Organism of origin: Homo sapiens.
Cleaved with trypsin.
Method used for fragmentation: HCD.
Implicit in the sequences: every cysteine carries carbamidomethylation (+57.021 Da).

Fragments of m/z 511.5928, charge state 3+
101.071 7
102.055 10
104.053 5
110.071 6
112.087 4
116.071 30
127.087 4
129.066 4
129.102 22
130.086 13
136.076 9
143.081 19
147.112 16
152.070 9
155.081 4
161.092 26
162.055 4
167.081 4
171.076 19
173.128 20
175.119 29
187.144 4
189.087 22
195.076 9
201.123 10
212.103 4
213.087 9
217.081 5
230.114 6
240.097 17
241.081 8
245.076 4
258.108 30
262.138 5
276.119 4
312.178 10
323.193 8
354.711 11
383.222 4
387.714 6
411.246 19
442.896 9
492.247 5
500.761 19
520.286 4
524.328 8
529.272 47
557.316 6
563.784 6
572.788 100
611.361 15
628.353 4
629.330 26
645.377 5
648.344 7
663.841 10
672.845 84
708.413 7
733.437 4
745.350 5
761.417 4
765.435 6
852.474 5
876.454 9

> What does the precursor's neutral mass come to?
Using (m/z − 1.00728) × 3, the mass is 1531.757 Da.

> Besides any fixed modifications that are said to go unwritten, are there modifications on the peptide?
No reportable modification.

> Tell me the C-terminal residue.
R (arginine).

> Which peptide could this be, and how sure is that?
STSLSGPEEAGSVRR [0.99]

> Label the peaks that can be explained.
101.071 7 internal-AG-28
102.055 10 imm(E)
104.053 5 unknown
110.071 6 unknown
112.087 4 imm(R-17)
116.071 30 unknown
127.087 4 internal-GP-28
129.066 4 internal-AG
129.102 22 unknown
130.086 13 unknown
136.076 9 unknown
143.081 19 unknown
147.112 16 unknown
152.070 9 unknown
155.081 4 internal-GP
161.092 26 a2
162.055 4 unknown
167.081 4 unknown
171.076 19 b2-18
173.128 20 internal-SL-28
175.119 29 y1
187.144 4 unknown
189.087 22 b2
195.076 9 unknown
201.123 10 internal-SL
212.103 4 unknown
213.087 9 unknown
217.081 5 unknown
230.114 6 unknown
240.097 17 unknown
241.081 8 unknown
245.076 4 unknown
258.108 30 b3-18
262.138 5 unknown
276.119 4 b3
312.178 10 unknown
323.193 8 y6^2
354.711 11 unknown
383.222 4 unknown
387.714 6 y7^2
411.246 19 unknown
442.896 9 unknown
492.247 5 y9-17^2
500.761 19 y9^2
520.286 4 unknown
524.328 8 unknown
529.272 47 y10^2
557.316 6 y5-17
563.784 6 y11-18^2
572.788 100 y11^2
611.361 15 unknown
628.353 4 y6-17
629.330 26 y12^2
645.377 5 y6
648.344 7 unknown
663.841 10 y13-18^2
672.845 84 y13^2
708.413 7 unknown
733.437 4 unknown
745.350 5 unknown
761.417 4 unknown
765.435 6 unknown
852.474 5 unknown
876.454 9 unknown